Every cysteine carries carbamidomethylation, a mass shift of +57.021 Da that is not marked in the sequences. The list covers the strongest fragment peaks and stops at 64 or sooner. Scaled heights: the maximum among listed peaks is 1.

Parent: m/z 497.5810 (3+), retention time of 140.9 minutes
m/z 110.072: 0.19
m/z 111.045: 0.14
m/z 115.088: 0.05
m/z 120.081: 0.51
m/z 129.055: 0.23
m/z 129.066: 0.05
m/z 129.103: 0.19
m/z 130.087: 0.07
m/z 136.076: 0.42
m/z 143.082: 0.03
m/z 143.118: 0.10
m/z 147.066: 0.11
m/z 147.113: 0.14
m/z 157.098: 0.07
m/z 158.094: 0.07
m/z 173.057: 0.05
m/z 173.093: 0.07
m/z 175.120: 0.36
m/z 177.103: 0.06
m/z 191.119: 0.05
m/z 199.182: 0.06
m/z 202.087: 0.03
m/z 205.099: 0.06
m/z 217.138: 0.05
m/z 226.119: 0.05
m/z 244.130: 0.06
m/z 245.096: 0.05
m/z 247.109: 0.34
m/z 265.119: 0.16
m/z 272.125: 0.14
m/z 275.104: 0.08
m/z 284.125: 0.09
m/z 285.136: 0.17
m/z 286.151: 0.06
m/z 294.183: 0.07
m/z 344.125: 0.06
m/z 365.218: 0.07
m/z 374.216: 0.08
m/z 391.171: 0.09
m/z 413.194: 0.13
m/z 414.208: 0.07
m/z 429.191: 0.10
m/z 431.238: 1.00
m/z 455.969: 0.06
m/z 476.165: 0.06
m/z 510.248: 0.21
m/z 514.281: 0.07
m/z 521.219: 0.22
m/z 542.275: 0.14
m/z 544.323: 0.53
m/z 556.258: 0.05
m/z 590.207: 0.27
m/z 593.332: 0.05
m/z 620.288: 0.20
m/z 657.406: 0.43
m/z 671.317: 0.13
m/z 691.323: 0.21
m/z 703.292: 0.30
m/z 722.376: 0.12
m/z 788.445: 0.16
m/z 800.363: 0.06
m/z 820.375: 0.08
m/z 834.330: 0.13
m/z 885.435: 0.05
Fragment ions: 175.12: y_1, 374.22: y_3, 431.24: y_4, 544.32: y_5, 657.41: y_6, 788.45: y_7, 245.10: b_2, 476.17: b_4, 590.21: b_5, 703.29: b_6, 834.33: b_7, 158.09: y_1-17, 286.15: y_2-17, 414.21: y_4-17, 556.26: int PACNI
Ranked matches:
#1 M[Oxidation]PACNIMLLGAQR, 0.99
Modifications: oxidation on M1 | Chemical formula: C61H107N19O18S3 | Theoretical neutral mass: 1489.7204 Da | Precursor mass error: +0.5 ppm | Share of listed intensity explained: 38% | Backbone bonds with an ion: 9 of 12 | Protein: U4/U6 small nuclear ribonucleoprotein Prp31 (PRPF31, Q8WWY3) | Protein positions: 244-256 | Protein's organism: Homo sapiens | Observed mass: 1489.721 Da | Order not fixed by the main ion series: M1-P2, A3-C4, A11-Q12

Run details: organism=Homo sapiens. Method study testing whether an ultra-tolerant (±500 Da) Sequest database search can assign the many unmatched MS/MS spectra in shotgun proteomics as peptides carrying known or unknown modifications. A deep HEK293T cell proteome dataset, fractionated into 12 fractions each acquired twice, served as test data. The protease used was trypsin. Acquired with HCD fragmentation.